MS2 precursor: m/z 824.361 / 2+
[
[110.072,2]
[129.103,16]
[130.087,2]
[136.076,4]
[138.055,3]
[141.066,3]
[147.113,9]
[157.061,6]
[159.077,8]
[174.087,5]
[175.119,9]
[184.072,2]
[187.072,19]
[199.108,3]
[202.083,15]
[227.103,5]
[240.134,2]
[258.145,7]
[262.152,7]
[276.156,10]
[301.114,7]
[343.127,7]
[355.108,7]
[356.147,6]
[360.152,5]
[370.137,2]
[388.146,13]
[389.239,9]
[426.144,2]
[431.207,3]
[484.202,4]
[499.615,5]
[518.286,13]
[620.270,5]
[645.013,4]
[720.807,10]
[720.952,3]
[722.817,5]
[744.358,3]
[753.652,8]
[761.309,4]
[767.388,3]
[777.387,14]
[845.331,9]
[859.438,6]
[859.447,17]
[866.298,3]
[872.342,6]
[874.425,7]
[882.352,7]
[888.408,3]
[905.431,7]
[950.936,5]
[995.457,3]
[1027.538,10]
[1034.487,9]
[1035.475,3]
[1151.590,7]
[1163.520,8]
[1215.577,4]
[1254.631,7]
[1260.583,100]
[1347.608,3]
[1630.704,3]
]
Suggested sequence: GENSPEEQC(cam)VEIEK
Confidence: 99%
Could also be: none found
Formula: C66H106N18O29S; Theoretical neutral mass: 1646.7094 Da; Explained intensity: 61%; Backbone bonds with an ion: 11 of 13; Organism: Trypanosoma brucei; Precursor neutral mass: 1646.707 Da
Marked peaks:
[
[110.072,2] "unknown"
[129.103,16] "y1-H2O"
[130.087,2] "y1-NH3"
[136.076,4] "unknown"
[138.055,3] "unknown"
[141.066,3] "unknown"
[147.113,9] "y1"
[157.061,6] "unknown"
[159.077,8] "a2"
[174.087,5] "internal NS-CO"
[175.119,9] "unknown"
[184.072,2] "internal NS-H2O"
[187.072,19] "b2"
[199.108,3] "internal PE-CO"
[202.083,15] "internal NS"
[227.103,5] "internal PE"
[240.134,2] "unknown"
[258.145,7] "y2-H2O"
[262.152,7] "unknown"
[276.156,10] "y2"
[301.114,7] "b3"
[343.127,7] "unknown"
[355.108,7] "unknown"
[356.147,6] "internal PEE"
[360.152,5] "a4"
[370.137,2] "b4-H2O"
[388.146,13] "b4"
[389.239,9] "y3"
[426.144,2] "unknown"
[431.207,3] "unknown"
[484.202,4] "internal PEEQ"
[499.615,5] "unknown"
[518.286,13] "y4"
[620.270,5] "unknown"
[645.013,4] "unknown"
[720.807,10] "unknown"
[720.952,3] "unknown"
[722.817,5] "y12-NH3²⁺"
[744.358,3] "unknown"
[753.652,8] "unknown"
[761.309,4] "unknown"
[767.388,3] "unknown"
[777.387,14] "y6"
[845.331,9] "unknown"
[859.438,6] "unknown"
[859.447,17] "unknown"
[866.298,3] "unknown"
[872.342,6] "unknown"
[874.425,7] "unknown"
[882.352,7] "unknown"
[888.408,3] "y7-NH3"
[905.431,7] "y7"
[950.936,5] "unknown"
[995.457,3] "unknown"
[1027.538,10] "unknown"
[1034.487,9] "y8"
[1035.475,3] "unknown"
[1151.590,7] "unknown"
[1163.520,8] "y9"
[1215.577,4] "unknown"
[1254.631,7] "unknown"
[1260.583,100] "y10"
[1347.608,3] "y11"
[1630.704,3] "unknown"
]

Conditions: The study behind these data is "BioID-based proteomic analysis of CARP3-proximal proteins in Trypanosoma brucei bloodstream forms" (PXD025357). Organism: Trypanosoma brucei. Sample details: material: cells; time: bloodstream form. Proteolytic enzyme: trypsin. Acquisition was done on Q Exactive. Note that fragments of known charge are reported as if singly charged.